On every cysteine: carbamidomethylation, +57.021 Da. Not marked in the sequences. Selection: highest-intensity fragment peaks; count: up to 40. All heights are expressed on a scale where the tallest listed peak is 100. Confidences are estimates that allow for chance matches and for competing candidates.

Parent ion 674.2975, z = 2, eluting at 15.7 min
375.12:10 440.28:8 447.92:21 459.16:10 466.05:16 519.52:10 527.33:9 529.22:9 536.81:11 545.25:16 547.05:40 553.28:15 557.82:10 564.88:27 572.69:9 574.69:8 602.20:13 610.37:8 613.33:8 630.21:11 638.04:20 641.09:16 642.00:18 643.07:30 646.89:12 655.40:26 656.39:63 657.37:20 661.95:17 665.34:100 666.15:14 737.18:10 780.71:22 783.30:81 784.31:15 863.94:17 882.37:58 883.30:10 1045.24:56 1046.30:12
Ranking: {"GSGTYVDDSYQR": "99%"}
PTMs: none; Elemental formula: C56H82N16O23; Intensity explained: 48%; Bond coverage: 4 of 11; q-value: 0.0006; Protein match: GntR family transcriptional regulator (C8U37_10419, A0A2T5INH6); Position in protein: 62-73; Taxon: Trichococcus patagoniensis
Interpreted peaks:
| m/z | ion |
|---|---|
| 447.92 | b5-H2O or y3-H2O |
| 466.05 | b5 or y3 |
| 547.05 | b6-H2O |
| 553.28 | y4 |
| 602.20 | y10(2+) |
| 665.34 | p-H2O(2+) |
| 783.30 | y6 |
| 784.31 | y6 isotope |
| 882.37 | y7 |
| 883.30 | y7 isotope |
| 1045.24 | y8 or b10 |

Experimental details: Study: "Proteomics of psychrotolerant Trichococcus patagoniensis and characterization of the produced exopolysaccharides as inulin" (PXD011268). The biological source of the sample is Trichococcus patagoniensis. The sample: strain: DSM 18806T; material: cells; treatment: growth at 0 °C; extract: French press lysate, in-gel tryptic digest; fraction: gel slice c. The sample was digested using trypsin. Which instrument and fragmentation? LTQ Orbitrap and CID. MS2 resolution: low (0.5 m/z tolerance).